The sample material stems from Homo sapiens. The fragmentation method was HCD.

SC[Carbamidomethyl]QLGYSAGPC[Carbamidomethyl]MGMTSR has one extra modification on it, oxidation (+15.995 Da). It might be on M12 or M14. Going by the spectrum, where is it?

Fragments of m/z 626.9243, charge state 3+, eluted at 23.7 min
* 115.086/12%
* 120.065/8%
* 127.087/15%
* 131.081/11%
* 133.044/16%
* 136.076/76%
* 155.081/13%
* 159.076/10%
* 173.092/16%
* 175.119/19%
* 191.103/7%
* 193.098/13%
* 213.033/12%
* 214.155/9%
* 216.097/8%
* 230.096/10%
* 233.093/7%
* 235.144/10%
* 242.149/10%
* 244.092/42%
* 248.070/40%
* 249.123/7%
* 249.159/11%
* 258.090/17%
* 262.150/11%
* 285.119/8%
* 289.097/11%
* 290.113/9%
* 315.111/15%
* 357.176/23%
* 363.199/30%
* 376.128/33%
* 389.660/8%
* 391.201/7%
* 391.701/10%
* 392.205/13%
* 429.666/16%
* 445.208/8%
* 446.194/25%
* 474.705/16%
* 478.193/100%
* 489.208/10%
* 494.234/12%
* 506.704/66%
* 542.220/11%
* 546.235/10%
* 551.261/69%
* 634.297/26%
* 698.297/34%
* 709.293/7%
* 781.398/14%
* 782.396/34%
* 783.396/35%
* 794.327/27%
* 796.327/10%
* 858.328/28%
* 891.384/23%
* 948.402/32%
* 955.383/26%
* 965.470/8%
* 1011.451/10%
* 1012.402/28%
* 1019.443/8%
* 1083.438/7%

M12 accounts for y4 at 494.234 and y5 at 551.261, which M14 cannot do. Localized to M12: SC[Carbamidomethyl]QLGYSAGPC[Carbamidomethyl]M[Oxidation]GMTSR.

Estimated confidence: near certain
Fragment assignments:
127.087  int(GP-28)
131.081  int(SA-28)
133.044  immonium C(cam)
136.076  immonium Y
155.081  int(GP)
159.076  int(SA)
175.119  y1
214.155  int(QL-28)
216.097  int(SAG)
230.096  int(PC[Carbamidomethyl]-28)
233.093  int(MT)
242.149  int(QL)
248.070  b2
258.090  int(PC[Carbamidomethyl])
262.150  y2
289.097  int(C[Carbamidomethyl]Q)
315.111  int(GPC[Carbamidomethyl])
363.199  y3
376.128  b3
429.666  y7^2+
446.194  y8-64^2+
474.705  y9-64^2+
478.193  y8^2+
489.208  b4
494.234  y4
506.704  y9^2+
542.220  y10^2+
546.235  b5
551.261  y5
634.297  y6-64
698.297  y6
709.293  b6
794.327  y7-64
796.327  b7
858.328  y7
891.384  y8-64
948.402  y9-64
955.383  y8
1012.402  y9
1019.443  y10-64
1083.438  y10